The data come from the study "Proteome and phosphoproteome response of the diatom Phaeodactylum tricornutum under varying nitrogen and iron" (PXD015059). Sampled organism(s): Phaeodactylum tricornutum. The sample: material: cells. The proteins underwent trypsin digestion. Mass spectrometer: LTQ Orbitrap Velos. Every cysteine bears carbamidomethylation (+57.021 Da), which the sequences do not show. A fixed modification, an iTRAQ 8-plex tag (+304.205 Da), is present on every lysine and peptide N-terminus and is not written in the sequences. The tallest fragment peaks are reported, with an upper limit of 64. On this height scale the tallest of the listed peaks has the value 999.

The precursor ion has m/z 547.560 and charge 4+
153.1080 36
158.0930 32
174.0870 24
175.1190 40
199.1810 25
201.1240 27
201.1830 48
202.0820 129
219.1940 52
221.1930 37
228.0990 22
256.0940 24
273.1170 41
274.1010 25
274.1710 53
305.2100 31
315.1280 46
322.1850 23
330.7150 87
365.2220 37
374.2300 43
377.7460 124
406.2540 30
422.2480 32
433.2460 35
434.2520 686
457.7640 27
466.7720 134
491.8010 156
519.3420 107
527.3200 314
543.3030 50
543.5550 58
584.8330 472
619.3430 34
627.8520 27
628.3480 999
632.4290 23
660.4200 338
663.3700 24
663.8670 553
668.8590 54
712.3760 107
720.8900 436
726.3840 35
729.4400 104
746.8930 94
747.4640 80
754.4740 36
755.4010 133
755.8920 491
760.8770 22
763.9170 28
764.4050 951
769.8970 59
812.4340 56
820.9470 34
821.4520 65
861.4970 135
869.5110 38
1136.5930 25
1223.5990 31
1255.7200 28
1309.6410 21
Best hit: ELISNASDALDKFR (confident, 99%)
Modified residues: only the fixed ones
Elemental formula: C82[13C]14H159N25[15N]2O30
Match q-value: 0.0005
Protein: Heat shock protein 90 (PTTT1_LOCUS36965, A0A8J9SS28)
Precursor neutral mass: 2186.211 Da
Peak identities:
158.0930 y(1)-NH3
174.0870 int. SN-CO
175.1190 y(1)
201.1240 int. IS
202.0820 int. SN
256.0940 int. ASD-H2O
273.1170 int. SNA
274.1010 int. ASD
305.2100 cleaved tag
322.1850 y(2)
377.7460 y(3) 2+
406.2540 a(1)
434.2520 b(1)
491.8010 y(5) 2+
519.3420 a(2)
527.3200 y(6) 2+
543.3030 prec-NH3 4+
543.5550 prec-NH3 4+ M+1
584.8330 y(7) 2+
619.3430 y(8)-H2O 2+
628.3480 y(8) 2+
632.4290 a(3)
660.4200 b(3)
663.8670 y(9) 2+
712.3760 y(10)-NH3 2+
720.8900 y(10) 2+
729.4400 b(4)-H2O
755.4010 y(11)-H2O 2+
755.8920 y(11)-NH3 2+
764.4050 y(11) 2+
812.4340 y(12)-NH3 2+
820.9470 y(12) 2+
821.4520 y(12) 2+ M+1
861.4970 b(5)
869.5110 y(4)